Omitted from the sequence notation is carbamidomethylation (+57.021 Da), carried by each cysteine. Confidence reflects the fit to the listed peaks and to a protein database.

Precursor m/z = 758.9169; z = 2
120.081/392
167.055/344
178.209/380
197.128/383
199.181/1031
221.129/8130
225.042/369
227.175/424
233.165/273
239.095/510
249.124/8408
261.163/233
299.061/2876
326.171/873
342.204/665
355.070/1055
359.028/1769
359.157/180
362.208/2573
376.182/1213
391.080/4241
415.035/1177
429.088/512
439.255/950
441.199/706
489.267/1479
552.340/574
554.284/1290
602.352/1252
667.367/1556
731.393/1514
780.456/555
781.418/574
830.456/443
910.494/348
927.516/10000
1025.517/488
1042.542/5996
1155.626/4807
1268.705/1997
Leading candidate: TFIIDPVELLNDK - very high
Elemental formula: C70H113N15O22 | Error: +0.5 ppm | Matched intensity: 76% | Organism: Trichoplusia ni | Observed mass: 1515.819 Da
Matched peaks: Imm-F = 120.081, int. PV = 197.128, int. II-CO = 199.181, a2 = 221.129, int. II = 227.175, b2 = 249.124, int. IDP = 326.171, int. IID = 342.204, y3-NH3 = 359.157, b3 = 362.208, y3 = 376.182, int. IIDP = 439.255, int. DPVE = 441.199, y4 = 489.267, int. PVELL = 552.340, y5 = 602.352, y6 = 731.393, y7 = 830.456, y8-NH3 = 910.494, y8 = 927.516, y9-NH3 = 1025.517, y9 = 1042.542, y10 = 1155.626, y11 = 1268.705

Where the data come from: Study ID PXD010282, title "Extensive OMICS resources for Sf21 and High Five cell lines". Species listed for the study: Spodoptera frugiperda and Trichoplusia ni. Sample details: strain: High Five; material: cells; extract: tryptic peptides, high pH reversed-phase prefractionated; method: MaxQuant Andromeda peak list, HCD FTMS. The digesting enzyme was trypsin. Processing: isotope clusters collapsed and converted to charge 1; other peaks left as measured.